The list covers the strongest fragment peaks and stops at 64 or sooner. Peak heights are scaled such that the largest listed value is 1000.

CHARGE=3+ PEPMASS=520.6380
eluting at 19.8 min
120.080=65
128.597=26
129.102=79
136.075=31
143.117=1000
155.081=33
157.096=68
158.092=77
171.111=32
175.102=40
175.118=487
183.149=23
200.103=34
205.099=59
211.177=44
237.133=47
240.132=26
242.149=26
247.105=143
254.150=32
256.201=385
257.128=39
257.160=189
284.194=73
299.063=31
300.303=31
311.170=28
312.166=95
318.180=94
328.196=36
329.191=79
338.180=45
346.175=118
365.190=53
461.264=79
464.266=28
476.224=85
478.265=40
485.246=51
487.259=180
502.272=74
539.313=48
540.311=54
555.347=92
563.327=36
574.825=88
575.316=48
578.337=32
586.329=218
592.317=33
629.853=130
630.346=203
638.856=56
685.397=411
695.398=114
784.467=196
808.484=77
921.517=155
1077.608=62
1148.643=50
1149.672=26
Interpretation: (+57.02)-ILQAGVHVVVGTPGR
Estimated confidence: strong
Modifications: carbamidomethylation on the N-terminus; Molecular formula: C69H118N22O19; Calculated mass: 1558.8944 Da; Mass error: -1.4 ppm; Share of listed intensity explained: 73%; Order not fixed by the main ion series: G11-T12, P13-G14
Fragment ions: 175.118 (y1) | 329.191 (y3) | 487.259 (y5) | 586.329 (y6) | 685.397 (y7) | 784.467 (y8) | 921.517 (y9) | 461.264 (y9++) | 1077.608 (y11) | 539.313 (y11++) | 1148.643 (y12) | 574.825 (y12++) | 638.856 (y13++) | 695.398 (y14++) | 171.111 (b1) | 284.194 (b2) | 540.311 (b5) | 158.092 (y1-NH3) | 312.166 (y3-NH3) | 629.853 (y13-H2O++) | 630.346 (y13-NH3++) | 143.117 (a1) | 256.201 (a2) | 129.102 (GV-CO internal) | 155.081 (PG internal) | 157.096 (GV internal) | 200.103 (QA internal) | 237.133 (VH internal) | 242.149 (LQ internal) | 365.190 (AGVH internal)

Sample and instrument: Source species: Arabidopsis thaliana. Sample conditions: material: anthers; time: flower stage 12-15; extract: immunoprecipitate. The protease used was trypsin. Tandem mass spectra were obtained on LTQ by means of HCD fragmentation.